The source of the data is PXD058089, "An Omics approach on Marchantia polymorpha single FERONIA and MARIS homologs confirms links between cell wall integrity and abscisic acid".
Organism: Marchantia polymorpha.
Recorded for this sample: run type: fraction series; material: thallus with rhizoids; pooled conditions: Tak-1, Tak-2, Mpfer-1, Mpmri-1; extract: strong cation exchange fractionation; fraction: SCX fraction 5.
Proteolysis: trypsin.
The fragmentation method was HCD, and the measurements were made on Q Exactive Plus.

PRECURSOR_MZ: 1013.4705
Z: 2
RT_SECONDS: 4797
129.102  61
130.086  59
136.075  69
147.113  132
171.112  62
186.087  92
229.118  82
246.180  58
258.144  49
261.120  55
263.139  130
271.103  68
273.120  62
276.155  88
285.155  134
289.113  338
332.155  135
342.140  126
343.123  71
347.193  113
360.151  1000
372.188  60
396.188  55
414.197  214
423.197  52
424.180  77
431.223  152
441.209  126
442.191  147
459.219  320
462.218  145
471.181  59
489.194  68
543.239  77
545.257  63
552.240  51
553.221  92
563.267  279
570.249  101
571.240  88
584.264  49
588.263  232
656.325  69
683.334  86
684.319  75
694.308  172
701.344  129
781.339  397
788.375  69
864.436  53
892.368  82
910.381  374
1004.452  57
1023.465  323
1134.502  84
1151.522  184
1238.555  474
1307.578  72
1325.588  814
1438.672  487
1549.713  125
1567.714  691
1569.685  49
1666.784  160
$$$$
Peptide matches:
  SSNAVELSSQIESMTDAEK (0.99)
Modifications: none
Theoretical neutral mass: 2024.9208 Da
Explained intensity: 90%
Cleavages seen: 16 of 18
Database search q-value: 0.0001
Matched peaks:
360.151  b4
1325.588  y12
1567.714  y14
1438.672  y13
1238.555  y11
781.339  y7
910.381  y8
289.113  b3
1023.465  y9
459.219  b5
563.267  y5
588.263  b6
414.197  int(NAVE)
1151.522  y10
694.308  y6
1666.784  y15
431.223  a5
442.191  b5-NH3
462.218  y4
332.155  a4
285.155  int(NAV)
147.113  y1
701.344  b7
342.140  b4-H2O
441.209  b5-H2O
1549.713  y14-H2O
347.193  y3
570.249  b6-H2O
186.087  int(NA)
571.240  b6-NH3
276.155  y2
683.334  b7-H2O
1134.502  y10-NH3
892.368  y8-H2O
229.118  int(VE)
684.319  b7-NH3
1307.578  y12-H2O
343.123  b4-NH3
788.375  b8
271.103  b3-H2O
545.257  y5-H2O
171.112  int(AV)
273.120  int(SNA)
129.102  y1-H2O
372.188  int(SNAV)
130.086  y1-NH3
1004.452  prec-H2O^2+
261.120  a3
258.144  y2-H2O